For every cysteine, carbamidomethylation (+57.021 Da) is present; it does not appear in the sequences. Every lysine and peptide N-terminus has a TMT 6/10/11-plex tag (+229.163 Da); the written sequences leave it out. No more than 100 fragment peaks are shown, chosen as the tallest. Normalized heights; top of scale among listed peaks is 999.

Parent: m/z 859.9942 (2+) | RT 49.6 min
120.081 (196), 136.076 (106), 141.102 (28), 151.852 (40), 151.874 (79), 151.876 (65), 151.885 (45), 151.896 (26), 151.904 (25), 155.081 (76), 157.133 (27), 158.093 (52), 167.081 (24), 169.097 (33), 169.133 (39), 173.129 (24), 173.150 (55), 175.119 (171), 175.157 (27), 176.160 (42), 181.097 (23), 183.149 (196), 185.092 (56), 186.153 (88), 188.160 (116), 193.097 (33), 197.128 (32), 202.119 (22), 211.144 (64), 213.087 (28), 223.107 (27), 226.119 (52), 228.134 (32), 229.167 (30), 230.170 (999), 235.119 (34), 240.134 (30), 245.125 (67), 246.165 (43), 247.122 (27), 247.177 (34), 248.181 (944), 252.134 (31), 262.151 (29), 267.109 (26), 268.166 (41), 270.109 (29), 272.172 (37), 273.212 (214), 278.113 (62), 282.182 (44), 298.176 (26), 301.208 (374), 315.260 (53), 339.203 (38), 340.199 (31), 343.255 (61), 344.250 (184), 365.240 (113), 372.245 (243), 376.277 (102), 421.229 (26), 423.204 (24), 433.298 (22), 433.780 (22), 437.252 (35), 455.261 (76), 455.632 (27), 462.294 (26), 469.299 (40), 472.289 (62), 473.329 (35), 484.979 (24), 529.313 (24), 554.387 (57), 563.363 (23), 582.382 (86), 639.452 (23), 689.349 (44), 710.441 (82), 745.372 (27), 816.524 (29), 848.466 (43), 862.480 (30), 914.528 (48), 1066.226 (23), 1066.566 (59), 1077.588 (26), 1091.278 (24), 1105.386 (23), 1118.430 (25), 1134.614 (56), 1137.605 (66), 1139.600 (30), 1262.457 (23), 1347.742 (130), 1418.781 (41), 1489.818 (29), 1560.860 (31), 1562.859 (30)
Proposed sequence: AAPLAGFGYGLPISR
Confidence: 99%
PTMs: only the fixed ones; Calculated monoisotopic mass: 1717.9718 Da; Share of listed intensity explained: 50%; Bond coverage: 13 of 14; Organism: Rattus norvegicus; Order taken from the database: P12-I13
Peak assignments:
175.12: y1
262.15: y2
472.29: y4
862.48: y8
1066.57: y10
1137.61: y11
1347.74: y13
1418.78: y14
301.21: b1
372.25: b2
469.30: b3
582.38: b4
710.44: b6
914.53: b8
1077.59: b9
1134.61: b10
158.09: y1-NH3
245.13: y2-NH3
455.26: y4-NH3
273.21: a1
344.25: a2
554.39: a4
268.17: int. GLP
278.11: int. GYG
282.18: int. APL
298.18: int. PIS
339.20: int. PLAG
120.08: imm(F)
136.08: imm(Y)
230.17: cleaved tag

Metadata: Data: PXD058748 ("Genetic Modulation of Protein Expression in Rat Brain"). organism=Rattus norvegicus. Experimental condition: material: whole brain. The sample was digested using trypsin. Instrument used: Orbitrap Fusion. Fragmentation used: HCD.